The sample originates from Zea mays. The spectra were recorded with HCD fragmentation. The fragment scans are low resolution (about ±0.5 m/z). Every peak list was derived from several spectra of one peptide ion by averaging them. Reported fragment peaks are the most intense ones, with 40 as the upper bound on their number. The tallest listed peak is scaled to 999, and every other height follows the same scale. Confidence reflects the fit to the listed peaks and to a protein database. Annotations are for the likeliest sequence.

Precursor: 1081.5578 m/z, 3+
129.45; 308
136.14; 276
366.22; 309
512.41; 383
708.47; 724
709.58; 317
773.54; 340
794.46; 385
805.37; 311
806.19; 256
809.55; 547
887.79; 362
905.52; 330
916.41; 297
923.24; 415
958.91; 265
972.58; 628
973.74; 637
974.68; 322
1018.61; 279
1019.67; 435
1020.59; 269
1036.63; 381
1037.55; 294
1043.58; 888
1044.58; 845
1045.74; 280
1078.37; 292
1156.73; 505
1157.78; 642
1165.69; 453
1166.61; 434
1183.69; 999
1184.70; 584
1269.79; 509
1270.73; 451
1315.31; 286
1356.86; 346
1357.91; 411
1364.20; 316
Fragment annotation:
512.41,y4
708.47,y6 +PV
809.55,y7 +T
972.58,y8 +Y
1043.58,y9 +A
1156.73,y10 +L
1269.79,y11 +L
1356.86,y12 +S
1036.63,b9
1183.69,b10 +F
887.79,b16^2
905.52,b8-H2O
1018.61,b9-H2O
1165.69,b10-H2O
136.14,immonium Y
709.58,y6 M+1
1037.55,b9 M+1
1184.70,b10 M+1
1270.73,y11 M+1
Interpretation: ELGVQC(+57.02)HVLFPSSATM(+15.99)LSLLAYTPVHIDK, probability 0.90
PTMs: carbamidomethylation on C6 and oxidation on M16
Molecular formula: C146H232N36O43S2
Theoretical neutral mass: 3241.6515 Da
Matched intensity: 53%
Cleavages seen: 11 of 28